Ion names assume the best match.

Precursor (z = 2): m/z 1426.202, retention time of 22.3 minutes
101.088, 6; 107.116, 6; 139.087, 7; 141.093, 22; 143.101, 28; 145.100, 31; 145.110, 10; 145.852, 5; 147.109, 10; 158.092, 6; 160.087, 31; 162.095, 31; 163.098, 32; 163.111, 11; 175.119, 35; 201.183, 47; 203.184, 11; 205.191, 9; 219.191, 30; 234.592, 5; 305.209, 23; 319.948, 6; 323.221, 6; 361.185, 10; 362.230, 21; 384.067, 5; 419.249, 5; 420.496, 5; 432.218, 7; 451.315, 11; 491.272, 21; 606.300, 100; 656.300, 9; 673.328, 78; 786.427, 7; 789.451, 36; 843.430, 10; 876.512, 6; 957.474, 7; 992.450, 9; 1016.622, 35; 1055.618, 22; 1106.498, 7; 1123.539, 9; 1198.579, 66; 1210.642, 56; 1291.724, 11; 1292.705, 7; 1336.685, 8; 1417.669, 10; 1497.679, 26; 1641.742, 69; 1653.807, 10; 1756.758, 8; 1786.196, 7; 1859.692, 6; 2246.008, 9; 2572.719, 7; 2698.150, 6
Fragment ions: y1 (175.119), y3 (361.185), y4 (432.218), y7 (673.328), y9 (843.430), y10 (957.474), y13 (1198.579), y16 (1497.679), y18 (1641.742), y19 (1756.758), y21(2+) (1123.539), b1 (362.230), b2 (491.272), b3 (606.300), b6 (1210.642), b11 (1653.807), y1-NH3 (158.092), y7-NH3 (656.300), b8-H2O (1336.685), p-NH3(2+) (1417.669), whole tag (305.209)
Rank 1: (itraq8)-GEDGK(itraq8)DGSP(ox)GEP(ox)GANGLP(ox)GAAGER
Confidence: medium
Runners-up: none in contention
Neutral mass: 2850.389 Da

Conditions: The sample analysed here came from Homo sapiens. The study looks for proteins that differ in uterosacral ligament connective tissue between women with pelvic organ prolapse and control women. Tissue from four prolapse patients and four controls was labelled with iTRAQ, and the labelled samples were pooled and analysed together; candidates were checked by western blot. The sample was digested using trypsin. MS used: Q Exactive.